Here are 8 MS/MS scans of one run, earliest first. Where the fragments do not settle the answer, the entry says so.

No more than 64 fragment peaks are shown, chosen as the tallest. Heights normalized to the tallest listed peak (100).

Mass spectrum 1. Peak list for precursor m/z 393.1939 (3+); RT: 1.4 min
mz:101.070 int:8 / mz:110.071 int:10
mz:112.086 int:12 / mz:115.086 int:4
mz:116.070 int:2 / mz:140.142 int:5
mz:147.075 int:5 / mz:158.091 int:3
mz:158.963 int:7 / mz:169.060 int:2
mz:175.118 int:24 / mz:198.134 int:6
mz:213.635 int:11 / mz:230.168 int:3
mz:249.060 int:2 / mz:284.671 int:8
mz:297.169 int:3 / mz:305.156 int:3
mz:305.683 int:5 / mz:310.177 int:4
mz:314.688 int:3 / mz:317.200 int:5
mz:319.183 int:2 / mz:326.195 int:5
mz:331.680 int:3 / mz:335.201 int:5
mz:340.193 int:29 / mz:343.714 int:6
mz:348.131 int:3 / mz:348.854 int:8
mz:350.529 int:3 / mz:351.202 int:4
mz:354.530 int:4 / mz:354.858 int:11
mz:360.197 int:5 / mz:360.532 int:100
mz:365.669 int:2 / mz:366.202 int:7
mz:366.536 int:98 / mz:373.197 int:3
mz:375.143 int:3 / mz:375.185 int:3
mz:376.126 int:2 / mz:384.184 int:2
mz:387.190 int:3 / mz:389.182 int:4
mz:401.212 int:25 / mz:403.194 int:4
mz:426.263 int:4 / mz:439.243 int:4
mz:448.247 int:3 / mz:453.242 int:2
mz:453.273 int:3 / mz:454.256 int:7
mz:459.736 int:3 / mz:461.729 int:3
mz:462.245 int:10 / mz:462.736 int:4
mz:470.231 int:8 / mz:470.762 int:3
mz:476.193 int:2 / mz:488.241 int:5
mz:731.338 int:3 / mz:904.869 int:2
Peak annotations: y1 = 175.118 | y3 = 401.212 | b1 = 317.200 | b2 = 454.256 | b3^2 = 305.683 | b4^2 = 389.182 | y1-NH3 = 158.091 | y3-NH3 = 384.184 | y4-H3PO4 = 470.231 | b3-NH3^2 = 297.169 | b4-H3PO4^2 = 340.193 | b6-H3PO4^2 = 453.242 | a2 = 426.263 | parent-H3PO4^3 = 360.532 | parent-H2O^3 = 387.190 | imm(H) = 110.071 | imm(R-NH3) = 112.086 | tag ion = 230.168
ID: [+229.1629]-SHRS[+79.9663]PER (98%)
Modifications: a TMT 6/10/11-plex tag on the N-terminus and phosphorylation on S4
Share of listed intensity explained: 46%
Bonds covered: 5 of 6
Source protein: Serine/threonine-protein kinase PRP4 homolog (prpf4ba, B0V1K6)
Neutral mass: 1176.560 Da

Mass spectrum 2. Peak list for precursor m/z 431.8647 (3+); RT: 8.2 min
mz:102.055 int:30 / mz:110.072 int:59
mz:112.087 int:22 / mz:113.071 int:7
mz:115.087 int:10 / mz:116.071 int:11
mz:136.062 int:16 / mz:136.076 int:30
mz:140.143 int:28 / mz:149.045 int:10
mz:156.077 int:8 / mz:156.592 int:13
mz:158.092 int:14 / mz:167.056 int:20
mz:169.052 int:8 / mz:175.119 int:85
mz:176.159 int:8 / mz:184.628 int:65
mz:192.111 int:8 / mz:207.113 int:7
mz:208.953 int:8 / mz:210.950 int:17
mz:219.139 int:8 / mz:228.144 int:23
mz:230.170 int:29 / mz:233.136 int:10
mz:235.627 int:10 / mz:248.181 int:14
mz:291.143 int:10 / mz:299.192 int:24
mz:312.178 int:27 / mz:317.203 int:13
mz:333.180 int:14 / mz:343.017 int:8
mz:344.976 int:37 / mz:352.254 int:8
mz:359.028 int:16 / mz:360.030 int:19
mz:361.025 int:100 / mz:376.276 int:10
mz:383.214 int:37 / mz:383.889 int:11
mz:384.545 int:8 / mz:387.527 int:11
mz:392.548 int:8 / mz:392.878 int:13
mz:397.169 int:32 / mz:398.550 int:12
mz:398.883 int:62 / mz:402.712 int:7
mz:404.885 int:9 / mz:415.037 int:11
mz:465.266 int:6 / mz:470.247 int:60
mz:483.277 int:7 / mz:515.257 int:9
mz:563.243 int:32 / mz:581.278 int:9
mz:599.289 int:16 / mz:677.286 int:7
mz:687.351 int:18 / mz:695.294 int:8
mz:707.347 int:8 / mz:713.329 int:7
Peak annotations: y1 = 175.119 | y2 = 312.178 | y2^2 = 156.592 | y3 = 383.214 | y3^2 = 192.111 | y4 = 470.247 | y4^2 = 235.627 | y5 = 599.289 | y6 = 713.329 | b1 = 397.169 | b4 = 695.294 | y1-NH3 = 158.092 | y5-H2O = 581.278 | y5-H2O^2 = 291.143 | b3-H3PO4 = 483.277 | b3-H2O = 563.243 | b4-H2O = 677.286 | imm(E) = 102.055 | imm(H) = 110.072 | imm(R-NH3) = 112.087 | tag ion = 230.170
ID: [+229.1629]-S[+79.9663]PSNESAHR (95%)
Modifications: a TMT 6/10/11-plex tag on the N-terminus and phosphorylation on S1
Share of listed intensity explained: 41%
Bonds covered: 7 of 8
Source protein: Zinc finger CCCH domain-containing protein 13 isoform X1 (zc3h13, A0AC58J6R4)
Neutral mass: 1292.572 Da

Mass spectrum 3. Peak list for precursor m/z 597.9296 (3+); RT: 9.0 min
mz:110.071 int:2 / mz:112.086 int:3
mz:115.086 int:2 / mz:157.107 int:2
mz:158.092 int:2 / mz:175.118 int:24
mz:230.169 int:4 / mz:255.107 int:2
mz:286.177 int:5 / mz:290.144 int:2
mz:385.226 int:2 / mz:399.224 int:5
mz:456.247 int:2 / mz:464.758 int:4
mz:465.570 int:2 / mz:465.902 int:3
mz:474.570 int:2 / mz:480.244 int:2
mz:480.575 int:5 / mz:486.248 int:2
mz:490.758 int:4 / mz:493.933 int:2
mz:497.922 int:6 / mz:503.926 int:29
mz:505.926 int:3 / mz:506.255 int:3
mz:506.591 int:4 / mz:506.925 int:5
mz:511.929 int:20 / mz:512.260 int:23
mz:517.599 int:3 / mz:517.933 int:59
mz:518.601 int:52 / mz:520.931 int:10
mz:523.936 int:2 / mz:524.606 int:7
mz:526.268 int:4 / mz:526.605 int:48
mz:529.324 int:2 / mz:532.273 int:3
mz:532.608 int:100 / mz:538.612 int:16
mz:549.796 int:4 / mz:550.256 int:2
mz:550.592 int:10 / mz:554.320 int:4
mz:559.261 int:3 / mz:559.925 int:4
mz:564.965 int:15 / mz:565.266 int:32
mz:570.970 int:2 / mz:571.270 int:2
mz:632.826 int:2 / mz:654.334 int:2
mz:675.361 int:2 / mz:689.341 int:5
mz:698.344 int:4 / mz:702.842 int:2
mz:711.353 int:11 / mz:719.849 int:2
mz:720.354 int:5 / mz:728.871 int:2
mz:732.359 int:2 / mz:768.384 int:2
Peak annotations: y1 = 175.118 | y2 = 290.144 | b3^2 = 286.177 | b5^2 = 399.224 | b7^2 = 456.247 | y1-H2O = 157.107 | y1-NH3 = 158.092 | b3-NH3 = 554.320 | b8-H3PO4^2 = 490.758 | parent-H3PO4^3 = 565.266 | imm(R-NH3) = 112.086 | tag ion = 230.169
ID: [+229.1629]-ANRPEGGS[+79.9663]TS[+79.9663]RDR (55%); or [+229.1629]-ANRPEGGS[+79.9663]T[+79.9663]SRDR (25%); or [+229.1629]-ANRPEGGST[+79.9663]S[+79.9663]RDR (10%)
Source protein: Fragile X mental retardation syndrome-related protein 2 (fxr2, Q6NY99)
Neutral mass: 1790.767 Da

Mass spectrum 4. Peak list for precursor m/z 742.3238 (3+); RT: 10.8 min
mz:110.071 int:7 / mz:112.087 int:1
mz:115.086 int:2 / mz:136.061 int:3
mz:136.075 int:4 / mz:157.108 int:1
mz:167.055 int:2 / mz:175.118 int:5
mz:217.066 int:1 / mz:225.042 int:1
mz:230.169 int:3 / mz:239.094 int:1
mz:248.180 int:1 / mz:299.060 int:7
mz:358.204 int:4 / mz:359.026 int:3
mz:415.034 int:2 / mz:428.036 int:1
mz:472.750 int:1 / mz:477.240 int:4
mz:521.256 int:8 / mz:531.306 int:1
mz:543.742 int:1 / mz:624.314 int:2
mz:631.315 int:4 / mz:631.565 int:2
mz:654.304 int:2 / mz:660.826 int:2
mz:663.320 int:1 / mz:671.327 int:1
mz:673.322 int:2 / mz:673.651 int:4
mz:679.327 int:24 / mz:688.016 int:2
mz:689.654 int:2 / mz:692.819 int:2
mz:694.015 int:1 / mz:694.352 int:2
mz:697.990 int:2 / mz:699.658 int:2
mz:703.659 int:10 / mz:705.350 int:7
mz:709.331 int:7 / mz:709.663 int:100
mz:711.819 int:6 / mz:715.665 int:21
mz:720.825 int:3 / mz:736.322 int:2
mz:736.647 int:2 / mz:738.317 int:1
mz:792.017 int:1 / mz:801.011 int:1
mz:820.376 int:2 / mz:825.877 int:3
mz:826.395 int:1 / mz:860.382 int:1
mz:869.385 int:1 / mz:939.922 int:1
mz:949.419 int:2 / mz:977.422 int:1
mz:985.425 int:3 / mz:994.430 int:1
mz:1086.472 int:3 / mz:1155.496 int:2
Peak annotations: y1 = 175.118 | y4 = 477.240 | y6 = 705.350 | y7 = 820.376 | y8 = 949.419 | y9 = 1086.472 | y9^2 = 543.742 | b4^2 = 358.204 | y1-H2O = 157.108 | y10-H3PO4 = 1155.496 | b7-H3PO4^2 = 521.256 | b9-H3PO4^2 = 654.304 | b10-H3PO4^2 = 711.819 | b12-H3PO4^2 = 825.877 | b13-H3PO4^2 = 869.385 | a3 = 531.306 | parent-H3PO4^3 = 709.663 | parent-H2O^3 = 736.322 | parent-NH3^3 = 736.647 | imm(H) = 110.071 | imm(R-NH3) = 112.087 | tag ion = 230.169
ID: [+229.1629]-SNQRPC[+57.0215]S[+79.9663]HEDVESQSR (98%)
Modifications: a TMT 6/10/11-plex tag on the N-terminus, carbamidomethylation on C6 and phosphorylation on S7
Share of listed intensity explained: 55%
Bonds covered: 7 of 15
Source protein: Sickle tail protein homolog isoform X1 (si:ch211-207d6.2, A0AB32TA06)
Neutral mass: 2223.950 Da

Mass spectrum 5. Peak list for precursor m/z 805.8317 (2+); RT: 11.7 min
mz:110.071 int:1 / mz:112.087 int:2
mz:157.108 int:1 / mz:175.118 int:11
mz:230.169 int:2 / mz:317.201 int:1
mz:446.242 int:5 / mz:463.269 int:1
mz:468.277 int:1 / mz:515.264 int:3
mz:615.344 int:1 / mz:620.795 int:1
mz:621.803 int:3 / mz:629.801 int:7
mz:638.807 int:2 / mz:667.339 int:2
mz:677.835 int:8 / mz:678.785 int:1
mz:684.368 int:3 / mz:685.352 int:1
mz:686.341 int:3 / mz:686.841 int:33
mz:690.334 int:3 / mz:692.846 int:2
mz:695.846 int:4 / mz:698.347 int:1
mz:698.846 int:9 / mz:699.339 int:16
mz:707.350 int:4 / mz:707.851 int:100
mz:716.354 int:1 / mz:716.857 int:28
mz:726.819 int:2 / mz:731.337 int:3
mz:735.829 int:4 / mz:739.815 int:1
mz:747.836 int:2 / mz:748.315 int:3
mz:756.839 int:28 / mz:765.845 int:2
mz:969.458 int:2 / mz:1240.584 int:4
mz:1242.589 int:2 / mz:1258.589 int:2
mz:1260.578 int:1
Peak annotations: y1 = 175.118 | y3 = 468.277 | y4 = 615.344 | b1 = 317.201 | b2 = 446.242 | y1-H2O = 157.108 | y5-H3PO4 = 684.368 | b3-H3PO4 = 515.264 | b5-H3PO4 = 731.337 | parent-H3PO4^2 = 756.839 | imm(H) = 110.071 | imm(R-NH3) = 112.087 | tag ion = 230.169
ID: [+229.1629]-SES[+79.9663]SES[+79.9663]FHRR (65%); or [+229.1629]-SESS[+79.9663]ES[+79.9663]FHRR (20%); or [+229.1629]-SES[+79.9663]S[+79.9663]ESFHRR (10%)
Source protein: Epidermal growth factor receptor substrate 15 isoform X1 (eps15, A0ACD6B674)
Neutral mass: 1609.649 Da

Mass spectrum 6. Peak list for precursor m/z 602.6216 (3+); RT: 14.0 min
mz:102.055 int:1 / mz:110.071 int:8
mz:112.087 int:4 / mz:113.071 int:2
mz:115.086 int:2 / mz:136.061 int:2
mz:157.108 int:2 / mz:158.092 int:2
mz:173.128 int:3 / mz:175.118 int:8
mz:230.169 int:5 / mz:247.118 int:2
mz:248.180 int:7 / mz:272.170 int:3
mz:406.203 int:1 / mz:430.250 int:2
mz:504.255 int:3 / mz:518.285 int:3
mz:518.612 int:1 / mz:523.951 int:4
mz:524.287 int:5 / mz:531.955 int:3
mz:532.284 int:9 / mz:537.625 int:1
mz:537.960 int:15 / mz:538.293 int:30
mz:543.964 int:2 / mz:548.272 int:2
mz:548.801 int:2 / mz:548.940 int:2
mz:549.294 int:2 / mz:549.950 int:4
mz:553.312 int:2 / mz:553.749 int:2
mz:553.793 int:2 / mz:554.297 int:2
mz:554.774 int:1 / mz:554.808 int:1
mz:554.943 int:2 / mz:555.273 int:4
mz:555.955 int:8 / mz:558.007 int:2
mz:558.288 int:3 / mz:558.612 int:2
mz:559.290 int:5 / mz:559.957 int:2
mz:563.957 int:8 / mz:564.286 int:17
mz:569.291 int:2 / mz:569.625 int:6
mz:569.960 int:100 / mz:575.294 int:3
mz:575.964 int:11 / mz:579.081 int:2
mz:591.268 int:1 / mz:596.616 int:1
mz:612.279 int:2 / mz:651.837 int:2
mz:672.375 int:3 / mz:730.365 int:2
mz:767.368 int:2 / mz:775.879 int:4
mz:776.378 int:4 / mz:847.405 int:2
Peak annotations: y1 = 175.118 | y4 = 406.203 | b2 = 430.250 | b3 = 559.290 | b4 = 672.375 | b8^2 = 548.801 | y1-H2O = 157.108 | y1-NH3 = 158.092 | y6-H3PO4 = 612.279 | y11-H3PO4^2 = 575.294 | b10-H3PO4^2 = 651.837 | parent-H3PO4^3 = 569.960 | parent-H2O^3 = 596.616 | imm(E) = 102.055 | imm(H) = 110.071 | imm(R-NH3) = 112.087 | tag ion = 230.169
ID: [+229.1629]-AEELPGNRHS[+79.9663]SSGR (90%)
Modifications: a TMT 6/10/11-plex tag on the N-terminus and phosphorylation on S10
Share of listed intensity explained: 43%
Bonds covered: 6 of 13
Source protein: Protein Shroom2 isoform X1 (shroom2a, A0A8M6YZQ7)
Neutral mass: 1804.843 Da

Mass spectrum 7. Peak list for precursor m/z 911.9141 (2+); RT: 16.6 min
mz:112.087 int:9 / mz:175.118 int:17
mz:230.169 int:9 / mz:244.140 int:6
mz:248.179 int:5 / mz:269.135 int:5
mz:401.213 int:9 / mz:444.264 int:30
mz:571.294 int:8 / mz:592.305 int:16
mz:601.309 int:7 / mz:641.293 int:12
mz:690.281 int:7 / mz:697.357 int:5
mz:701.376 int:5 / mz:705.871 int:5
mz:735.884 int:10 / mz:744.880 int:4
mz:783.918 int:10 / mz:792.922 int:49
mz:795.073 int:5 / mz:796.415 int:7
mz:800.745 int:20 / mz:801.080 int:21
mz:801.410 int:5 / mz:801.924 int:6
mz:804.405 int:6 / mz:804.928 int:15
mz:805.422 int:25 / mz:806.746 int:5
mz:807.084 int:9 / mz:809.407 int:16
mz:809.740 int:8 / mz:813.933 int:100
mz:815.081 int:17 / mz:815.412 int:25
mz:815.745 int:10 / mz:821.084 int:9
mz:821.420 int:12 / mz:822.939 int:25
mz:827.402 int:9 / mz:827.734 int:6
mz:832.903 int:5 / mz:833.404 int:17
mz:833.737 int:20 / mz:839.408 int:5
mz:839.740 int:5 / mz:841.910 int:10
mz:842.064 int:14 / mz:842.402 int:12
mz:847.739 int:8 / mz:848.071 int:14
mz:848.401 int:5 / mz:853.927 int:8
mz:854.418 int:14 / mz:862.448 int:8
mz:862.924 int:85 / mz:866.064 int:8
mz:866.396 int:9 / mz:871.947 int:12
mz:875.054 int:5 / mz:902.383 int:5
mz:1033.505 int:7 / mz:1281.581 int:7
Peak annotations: y1 = 175.118 | y7 = 902.383 | y11^2 = 690.281 | b2 = 444.264 | y2-H3PO4 = 244.140 | y7-H3PO4 = 804.405 | y11-H3PO4 = 1281.581 | y11-H3PO4^2 = 641.293 | parent-H3PO4^2 = 862.924 | imm(R-NH3) = 112.087 | tag ion = 230.169
ID: [+229.1629]-VDGPRS[+79.9663]PSYGRS[+79.9663]R (80%); or [+229.1629]-VDGPRS[+79.9663]PS[+79.9663]YGRSR (5%)
Neutral mass: 1821.814 Da

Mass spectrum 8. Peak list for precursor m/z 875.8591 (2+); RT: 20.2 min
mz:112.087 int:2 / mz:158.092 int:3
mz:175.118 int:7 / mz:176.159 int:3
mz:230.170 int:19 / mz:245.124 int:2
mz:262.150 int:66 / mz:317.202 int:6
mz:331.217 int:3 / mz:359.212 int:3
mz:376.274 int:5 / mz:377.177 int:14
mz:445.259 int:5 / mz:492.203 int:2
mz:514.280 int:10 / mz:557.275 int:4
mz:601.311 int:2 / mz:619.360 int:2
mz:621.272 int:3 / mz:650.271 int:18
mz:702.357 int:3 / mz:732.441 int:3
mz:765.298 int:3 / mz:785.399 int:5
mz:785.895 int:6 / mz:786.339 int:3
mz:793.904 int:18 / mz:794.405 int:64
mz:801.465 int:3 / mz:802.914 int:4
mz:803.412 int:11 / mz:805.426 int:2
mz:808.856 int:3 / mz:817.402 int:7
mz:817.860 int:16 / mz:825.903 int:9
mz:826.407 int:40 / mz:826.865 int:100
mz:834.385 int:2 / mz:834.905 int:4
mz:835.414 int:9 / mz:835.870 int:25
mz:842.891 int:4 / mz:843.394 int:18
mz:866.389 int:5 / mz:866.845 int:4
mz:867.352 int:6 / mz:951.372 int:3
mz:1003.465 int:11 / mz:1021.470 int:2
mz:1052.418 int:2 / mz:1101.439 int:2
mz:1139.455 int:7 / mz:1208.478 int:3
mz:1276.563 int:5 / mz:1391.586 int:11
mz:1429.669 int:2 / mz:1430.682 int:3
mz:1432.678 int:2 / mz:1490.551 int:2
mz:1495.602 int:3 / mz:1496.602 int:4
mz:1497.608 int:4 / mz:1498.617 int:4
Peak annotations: y1 = 175.118 | y2 = 262.150 | y3 = 377.177 | y4 = 492.203 | y6 = 650.271 | y7 = 765.298 | y8 = 951.372 | y9 = 1052.418 | y10 = 1139.455 | b1 = 317.202 | b2 = 445.259 | b7 = 1101.439 | y1-NH3 = 158.092 | y2-NH3 = 245.124 | y11-H3PO4 = 1208.478 | b3-H3PO4 = 514.280 | b4-H3PO4 = 601.311 | b5-H3PO4 = 702.357 | b7-H3PO4 = 1003.465 | b10-H3PO4 = 1276.563 | b11-H3PO4 = 1391.586 | parent-H3PO4^2 = 826.865 | parent-H2O^2 = 866.845 | imm(R-NH3) = 112.087 | tag ion = 230.170 | parent-H2O^2 iso1 = 867.352
ID: [+229.1629]-SQS[+79.9663]STWDSADDSR (98%)
Modifications: a TMT 6/10/11-plex tag on the N-terminus and phosphorylation on S3
Share of listed intensity explained: 50%
Bonds covered: 11 of 12
Source protein: Echinoderm microtubule-associated protein-like 4 isoform X1 (eml4, A0AC58H3P8)
Neutral mass: 1749.704 Da

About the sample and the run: The sample is from Danio rerio. Conditions of this sample: material: liver; extract: IMAC phosphopeptide enrichment; tmt mix: wild type and elovl6 knockout livers. The digesting enzyme was trypsin. Acquired on Q Exactive Plus with HCD.